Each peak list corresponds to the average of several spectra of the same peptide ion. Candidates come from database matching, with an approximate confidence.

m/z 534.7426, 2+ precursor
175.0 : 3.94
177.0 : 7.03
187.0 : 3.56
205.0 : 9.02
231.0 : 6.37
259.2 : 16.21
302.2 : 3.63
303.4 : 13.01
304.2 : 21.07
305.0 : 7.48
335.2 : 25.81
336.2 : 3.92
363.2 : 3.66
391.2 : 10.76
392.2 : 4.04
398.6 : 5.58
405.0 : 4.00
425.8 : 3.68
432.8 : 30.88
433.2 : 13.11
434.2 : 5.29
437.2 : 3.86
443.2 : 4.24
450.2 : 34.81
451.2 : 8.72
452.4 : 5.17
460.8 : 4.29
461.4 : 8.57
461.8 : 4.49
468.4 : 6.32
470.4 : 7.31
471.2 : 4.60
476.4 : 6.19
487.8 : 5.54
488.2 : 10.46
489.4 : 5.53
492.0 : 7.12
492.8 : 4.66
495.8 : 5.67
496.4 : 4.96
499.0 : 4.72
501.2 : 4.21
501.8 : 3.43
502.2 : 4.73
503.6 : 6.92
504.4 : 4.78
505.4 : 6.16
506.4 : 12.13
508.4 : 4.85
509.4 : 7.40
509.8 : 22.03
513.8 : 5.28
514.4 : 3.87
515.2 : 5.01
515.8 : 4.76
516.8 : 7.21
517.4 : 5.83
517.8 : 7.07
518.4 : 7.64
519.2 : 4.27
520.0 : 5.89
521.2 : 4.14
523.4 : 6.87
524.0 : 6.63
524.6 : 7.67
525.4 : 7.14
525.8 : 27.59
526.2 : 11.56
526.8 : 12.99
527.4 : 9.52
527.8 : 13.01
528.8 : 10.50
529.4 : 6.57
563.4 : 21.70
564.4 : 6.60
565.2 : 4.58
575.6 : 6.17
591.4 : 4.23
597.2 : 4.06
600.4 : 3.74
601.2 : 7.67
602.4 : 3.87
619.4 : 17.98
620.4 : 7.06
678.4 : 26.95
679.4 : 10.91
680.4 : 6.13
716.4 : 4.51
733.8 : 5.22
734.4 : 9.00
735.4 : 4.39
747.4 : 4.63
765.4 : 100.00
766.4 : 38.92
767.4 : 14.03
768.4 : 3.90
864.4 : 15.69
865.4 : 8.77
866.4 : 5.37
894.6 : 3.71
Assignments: {"335.2": "y_2", "450.2": "y_3", "563.4": "y_4", "678.4": "y_5", "765.4": "y_6", "864.4": "y_7", "432.8": "y_7 2+", "304.2": "b_3", "391.2": "b_4", "619.4": "b_6", "734.4": "b_7", "433.2": "y_3-NH3", "747.4": "y_6-H2O", "488.2": "b_5-H2O", "716.4": "b_7-H2O", "506.4": "y_8 2+ or b_5", "525.8": "p-H2O 2+", "392.2": "b_4 13C", "434.2": "y_3-NH3 13C", "451.2": "y_3 13C", "564.4": "y_4 13C", "620.4": "b_6 13C", "679.4": "y_5 13C", "735.4": "b_7 13C", "766.4": "y_6 13C", "865.4": "y_7 13C"}
ID: GFVSDIDC(+57.02)R
Estimated confidence: confident
PTMs: carbamidomethylation on C8 | Matched intensity: 50% | Order taken from the database: G1-F2, C8-R9

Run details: Sample origin: Danio rerio. Precursors were fragmented using CID. Fragment m/z values are accurate only to about 0.5.